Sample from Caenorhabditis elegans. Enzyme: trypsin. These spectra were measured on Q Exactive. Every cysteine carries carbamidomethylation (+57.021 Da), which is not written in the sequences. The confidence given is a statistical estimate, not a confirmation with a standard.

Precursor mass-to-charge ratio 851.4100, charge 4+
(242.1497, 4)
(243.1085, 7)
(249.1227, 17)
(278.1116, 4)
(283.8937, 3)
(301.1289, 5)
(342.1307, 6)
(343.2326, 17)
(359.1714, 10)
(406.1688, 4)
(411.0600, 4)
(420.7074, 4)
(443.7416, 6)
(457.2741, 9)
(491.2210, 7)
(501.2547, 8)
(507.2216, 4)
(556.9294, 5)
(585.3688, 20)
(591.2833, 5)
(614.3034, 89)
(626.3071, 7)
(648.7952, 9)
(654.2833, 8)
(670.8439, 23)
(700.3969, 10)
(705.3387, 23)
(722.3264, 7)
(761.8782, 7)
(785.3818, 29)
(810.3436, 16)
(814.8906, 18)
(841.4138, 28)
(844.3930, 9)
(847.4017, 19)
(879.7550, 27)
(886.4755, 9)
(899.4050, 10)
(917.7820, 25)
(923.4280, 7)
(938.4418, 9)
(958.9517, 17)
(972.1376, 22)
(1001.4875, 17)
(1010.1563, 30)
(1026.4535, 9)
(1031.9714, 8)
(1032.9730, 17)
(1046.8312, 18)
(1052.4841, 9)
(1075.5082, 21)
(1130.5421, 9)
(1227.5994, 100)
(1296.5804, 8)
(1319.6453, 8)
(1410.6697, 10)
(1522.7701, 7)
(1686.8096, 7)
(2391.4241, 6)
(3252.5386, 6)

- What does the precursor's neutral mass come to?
  It comes to 3401.611 Da, via (m/z − 1.00728) × 4.

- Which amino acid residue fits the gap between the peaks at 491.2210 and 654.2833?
  A gap of 163.0623 fits tyrosine (Y), residue mass 163.0633.

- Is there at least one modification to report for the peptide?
  No, nothing to report.

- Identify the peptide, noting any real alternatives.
  FTQNYLDGSVKPHLMSEDIPEDWDKNPVK
Estimated probability: 99%
Not ruled out: -

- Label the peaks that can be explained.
  243.1085 is int QN, 249.1227 is b2, 278.1116 is int NY, 342.1307 is int PED, 343.2326 is y3, 359.1714 is b3-H2O, 406.1688 is int QNY, 443.7416 is y7++, 457.2741 is y4, 491.2210 is b4, 501.2547 is y8++, 507.2216 is int TQNY, 585.3688 is y5, 614.3034 is y10++, 654.2833 is b5, 670.8439 is y11++, 700.3969 is y6, 886.4755 is y7, 1001.4875 is y8, 1026.4535 is b9, 1031.9714 is b18++, 1075.5082 is y18++, 1130.5421 is y9, 1227.5994 is y10

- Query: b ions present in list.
  b2, b4, b5, b9 and b18.

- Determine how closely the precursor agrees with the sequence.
  The computed m/z is 851.4132; the error is therefore -3.8 ppm.

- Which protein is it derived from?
  Protein disulfide-isomerase 2 (pdi-2, Q17770), residues 338 to 366.

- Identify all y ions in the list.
  y3, y4, y5, y6, y7, y8, y9, y10, y11 and y18.